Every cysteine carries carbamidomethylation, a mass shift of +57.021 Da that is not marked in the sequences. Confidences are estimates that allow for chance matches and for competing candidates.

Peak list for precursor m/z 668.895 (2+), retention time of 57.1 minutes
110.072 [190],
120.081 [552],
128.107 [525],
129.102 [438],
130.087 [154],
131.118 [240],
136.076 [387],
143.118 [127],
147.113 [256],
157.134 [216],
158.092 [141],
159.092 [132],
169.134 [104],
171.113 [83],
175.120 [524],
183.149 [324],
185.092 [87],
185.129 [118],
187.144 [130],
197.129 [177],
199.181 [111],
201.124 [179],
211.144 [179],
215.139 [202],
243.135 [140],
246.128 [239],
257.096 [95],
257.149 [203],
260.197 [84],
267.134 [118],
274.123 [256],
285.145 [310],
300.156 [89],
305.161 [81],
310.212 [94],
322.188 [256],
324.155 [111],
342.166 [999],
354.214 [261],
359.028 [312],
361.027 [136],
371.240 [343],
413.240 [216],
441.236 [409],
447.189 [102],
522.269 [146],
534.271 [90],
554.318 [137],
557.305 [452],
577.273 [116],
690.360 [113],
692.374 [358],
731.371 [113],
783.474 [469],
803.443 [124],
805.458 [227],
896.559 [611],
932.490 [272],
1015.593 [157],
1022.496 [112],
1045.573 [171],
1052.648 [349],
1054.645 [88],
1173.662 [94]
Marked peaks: 175.120 is y1 | 371.240 is y3 | 557.305 is y5 | 783.474 is y7 | 896.559 is y8 | 1052.648 is y10 | 285.145 is b2 | 342.166 is b3 | 441.236 is b4 | 554.318 is b5 | 158.092 is y1-NH3 | 354.214 is y3-NH3 | 267.134 is b2-H2O | 324.155 is b3-H2O | 128.107 is a1 | 257.149 is a2 | 413.240 is a4 | 143.118 is int LG-CO | 169.134 is int PV-CO | 171.113 is int LG | 197.129 is int PV | 300.156 is int LGE
Likeliest peptide: (+42.01)-IEGVLLLGEPVR
P(correct): 0.99
Could also be: nothing close
PTMs: acetylation on the N-terminus | Formula: C61H105N15O18 | Matched intensity: 46% | Backbone bonds with an ion: 7 of 11 | Source protein: Haloacid dehalogenase-like hydrolase domain-containing 5 (HDHD5, Q9BXW7) | Residues: 189-200 | Neutral mass: 1335.775 Da | Order not shown by the fragments: I1-E2, G8-E9, P10-V11

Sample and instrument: The origin of the sample is Homo sapiens. The sample: material: ejaculated spermatozoa. Digestion enzyme: trypsin. Which fragmentation method? HCD.